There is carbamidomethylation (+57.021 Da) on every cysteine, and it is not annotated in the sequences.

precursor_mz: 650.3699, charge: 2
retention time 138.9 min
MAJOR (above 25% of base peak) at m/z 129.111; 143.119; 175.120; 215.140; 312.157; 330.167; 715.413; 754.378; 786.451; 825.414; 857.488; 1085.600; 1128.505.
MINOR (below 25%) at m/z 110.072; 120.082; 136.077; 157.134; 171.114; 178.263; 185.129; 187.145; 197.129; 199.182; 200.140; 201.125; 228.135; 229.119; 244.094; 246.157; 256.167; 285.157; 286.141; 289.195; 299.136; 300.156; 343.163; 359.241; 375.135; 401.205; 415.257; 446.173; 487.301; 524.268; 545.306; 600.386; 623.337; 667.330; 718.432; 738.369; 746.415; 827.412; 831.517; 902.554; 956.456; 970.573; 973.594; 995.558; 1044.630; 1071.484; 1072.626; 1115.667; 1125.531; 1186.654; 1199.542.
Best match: LTDIAADIQALR, probability 99%
Modified residues: none | Elemental formula: C56H98N16O19 | Calculated mass: 1298.7194 Da | Precursor error: +4.5 ppm | Share of listed intensity explained: 41% | Cleavages seen: 10 of 11 | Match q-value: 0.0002 | From protein: Precorrin-6A synthase [deacetylating] (cobF, Q2JZZ3) | Residues: 219-230 | Neutral mass: 1298.725 Da | Order taken from the database: A10-L11
Labelled peaks: y1 = 175.120, a2 = 187.145, b2-H2O = 197.129, b2 = 215.140, internal IAA = 256.167, internal DIA = 300.156, b3-H2O = 312.157, b3 = 330.167, y3 = 359.241, internal TDIA = 401.205, y4 = 487.301, y5 = 600.386, y6 = 715.413, y7 = 786.451, y8 = 857.488, y9 = 970.573, y10 = 1085.600, y11 = 1186.654
Looks chimeric with: VAGDMAMVFMAR (2+, m/z 649.81): b2 = 171.114, b3 = 228.135, y2 = 246.157, b4 = 343.163, y4 = 524.268, y5 = 623.337, y6 = 754.378, y7 = 825.414, y8 = 956.456, y9 = 1071.484, y10 = 1128.505, y11 = 1199.542

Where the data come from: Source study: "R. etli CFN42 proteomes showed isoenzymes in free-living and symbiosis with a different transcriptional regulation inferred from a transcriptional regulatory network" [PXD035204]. Organism(s): Rhizobium etli CFN 42. Recorded for this sample: strain: CFN42; material: bacteroids from root nodules; setting: symbiosis with Phaseolus vulgaris; time: 18 days post-inoculation. Proteolysis: trypsin. Fragment spectra were generated by HCD and measured on LTQ.